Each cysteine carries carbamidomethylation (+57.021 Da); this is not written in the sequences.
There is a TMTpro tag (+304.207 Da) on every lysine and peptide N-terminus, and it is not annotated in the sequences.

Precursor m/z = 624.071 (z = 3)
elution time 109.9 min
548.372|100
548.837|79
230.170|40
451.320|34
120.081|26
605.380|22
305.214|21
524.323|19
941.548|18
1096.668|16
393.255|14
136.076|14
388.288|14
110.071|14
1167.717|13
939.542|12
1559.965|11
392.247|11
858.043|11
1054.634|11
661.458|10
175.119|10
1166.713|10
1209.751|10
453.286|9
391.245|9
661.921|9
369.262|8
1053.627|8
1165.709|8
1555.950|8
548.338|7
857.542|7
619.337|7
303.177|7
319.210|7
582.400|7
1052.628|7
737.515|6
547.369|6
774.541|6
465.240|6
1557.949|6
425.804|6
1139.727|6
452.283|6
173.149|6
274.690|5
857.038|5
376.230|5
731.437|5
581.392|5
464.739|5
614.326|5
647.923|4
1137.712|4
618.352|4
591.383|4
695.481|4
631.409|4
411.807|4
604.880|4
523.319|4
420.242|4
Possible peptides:
#1 KLMDLLPK (prob. 0.99)
Molecular formula: C68[13C]21H155N13[15N]6O20S
Bond coverage: 6 of 7
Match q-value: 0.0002
Source protein: Cleavage and polyadenylation specificity factor subunit 6 (CPSF6, Q16630)
Residues: 139-146
Protein's organism: Homo sapiens
Measured neutral mass: 1869.191 Da
Residues whose order the peaks leave open: M3-D4
Ion assignments: 274.690 y2^2 | 305.214 intact tag | 369.262 b1^2 | 425.804 b2^2 | 451.320 y1 | 548.372 y2 | 548.837 b4^2 | 605.380 b5^2 | 661.458 y3 | 661.921 b6^2 | 737.515 b1 | 774.541 y4 | 1096.668 b4 | 1209.751 b5

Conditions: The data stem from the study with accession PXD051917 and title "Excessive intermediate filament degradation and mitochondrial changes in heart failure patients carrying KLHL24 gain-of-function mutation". In terms of species, the sample is from Homo sapiens. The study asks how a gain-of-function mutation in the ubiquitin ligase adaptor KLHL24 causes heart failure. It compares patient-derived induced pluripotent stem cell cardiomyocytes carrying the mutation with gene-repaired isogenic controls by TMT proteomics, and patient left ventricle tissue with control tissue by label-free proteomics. Enzymatic digestion was performed using trypsin. MS instrument: Orbitrap Exploris 480 | fragmentation: HCD.